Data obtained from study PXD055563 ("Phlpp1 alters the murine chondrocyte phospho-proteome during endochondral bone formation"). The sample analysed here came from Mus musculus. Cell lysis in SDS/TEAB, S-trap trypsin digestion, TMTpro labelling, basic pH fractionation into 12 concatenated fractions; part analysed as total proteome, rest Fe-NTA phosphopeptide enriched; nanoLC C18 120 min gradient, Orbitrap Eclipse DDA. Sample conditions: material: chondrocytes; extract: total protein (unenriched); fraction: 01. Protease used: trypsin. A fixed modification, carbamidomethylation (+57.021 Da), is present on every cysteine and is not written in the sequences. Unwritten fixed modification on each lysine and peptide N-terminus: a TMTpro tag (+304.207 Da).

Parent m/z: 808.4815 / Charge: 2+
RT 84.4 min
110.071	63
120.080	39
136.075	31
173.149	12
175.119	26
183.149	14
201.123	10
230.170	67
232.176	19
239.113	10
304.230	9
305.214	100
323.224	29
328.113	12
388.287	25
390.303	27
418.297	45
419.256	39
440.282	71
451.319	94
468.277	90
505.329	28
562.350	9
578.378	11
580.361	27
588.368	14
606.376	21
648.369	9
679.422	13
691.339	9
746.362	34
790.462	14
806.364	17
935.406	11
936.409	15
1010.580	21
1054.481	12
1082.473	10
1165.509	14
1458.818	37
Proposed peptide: LSTPSFVEK (confidence 99%)
Modified residues: only the fixed ones
Molecular formula: C62[13C]14H124N12[15N]4O21
Precursor error: +0.4 ppm
Organism: Mus musculus
Precursor neutral mass: 1614.948 Da
Peak assignments:
  120.08 Imm-F
  305.21 intact tag
  390.30 a_1
  418.30 b_1
  451.32 y_1
  505.33 b_2
  562.35 y_2-H2O
  578.38 a_3
  580.36 y_2
  588.37 b_3-H2O
  606.38 b_3
  790.46 b_5
  1010.58 y_6